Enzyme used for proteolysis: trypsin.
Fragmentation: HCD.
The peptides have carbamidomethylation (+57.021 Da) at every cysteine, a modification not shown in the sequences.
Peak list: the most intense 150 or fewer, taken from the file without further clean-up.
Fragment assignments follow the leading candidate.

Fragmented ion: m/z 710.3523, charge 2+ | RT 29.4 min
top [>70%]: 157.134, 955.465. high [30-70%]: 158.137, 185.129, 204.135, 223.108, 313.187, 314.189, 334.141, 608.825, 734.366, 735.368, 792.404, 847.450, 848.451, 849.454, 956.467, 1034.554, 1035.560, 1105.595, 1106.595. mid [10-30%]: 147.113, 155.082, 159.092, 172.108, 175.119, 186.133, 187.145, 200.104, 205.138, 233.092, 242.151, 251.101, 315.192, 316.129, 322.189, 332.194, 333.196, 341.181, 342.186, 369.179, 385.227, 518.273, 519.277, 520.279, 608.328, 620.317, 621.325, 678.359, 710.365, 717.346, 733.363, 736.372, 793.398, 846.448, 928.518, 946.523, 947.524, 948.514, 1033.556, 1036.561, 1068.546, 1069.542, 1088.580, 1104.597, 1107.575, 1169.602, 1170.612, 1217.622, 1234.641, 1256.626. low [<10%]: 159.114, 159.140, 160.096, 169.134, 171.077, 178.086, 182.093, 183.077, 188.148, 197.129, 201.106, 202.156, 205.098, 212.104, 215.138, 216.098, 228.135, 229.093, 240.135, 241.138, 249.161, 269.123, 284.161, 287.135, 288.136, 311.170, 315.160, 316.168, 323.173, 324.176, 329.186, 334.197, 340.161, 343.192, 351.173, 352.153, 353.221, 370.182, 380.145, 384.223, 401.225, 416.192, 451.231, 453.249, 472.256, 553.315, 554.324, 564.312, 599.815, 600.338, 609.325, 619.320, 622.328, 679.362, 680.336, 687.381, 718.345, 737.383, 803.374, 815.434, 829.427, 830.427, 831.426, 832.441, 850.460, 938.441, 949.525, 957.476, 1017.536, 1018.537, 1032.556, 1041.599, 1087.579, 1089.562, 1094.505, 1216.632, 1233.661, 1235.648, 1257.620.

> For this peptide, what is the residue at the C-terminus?
Arginine, written R.

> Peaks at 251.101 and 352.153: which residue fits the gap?
The gap amounts to 101.052; the matching residue is threonine (T) at residue mass 101.048.

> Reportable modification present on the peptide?
No reportable modification.

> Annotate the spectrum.
y1 175.119 | y2 322.189 | y3 451.231 | y4 564.312 | y5 678.359 | y6 792.404 | y7 955.465 | y8 1068.546 | y9 1169.602 | y10 1256.626 | b2 251.101 | b3 352.153 | y7-NH3 938.441 | y10-NH3(2+) 620.317 | b2-H2O 233.092 | b3-H2O 334.141 | a2 223.108 | y5 M+1 679.362 | y7 M+1 956.467 | y7 M+2 957.476 | y8 M+1 1069.542 | y9 M+1 1170.612 | y10 M+1 1257.620

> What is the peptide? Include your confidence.
- YSTIYNNIEFR, almost certain, 99%

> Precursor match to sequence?
The error is +4.9 ppm relative to the theoretical m/z of 710.3488.

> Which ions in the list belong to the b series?
b2 and b3.

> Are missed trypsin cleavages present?
It has none.

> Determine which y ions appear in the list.
y1, y2, y3, y4, y5, y6, y7, y8, y9 and y10.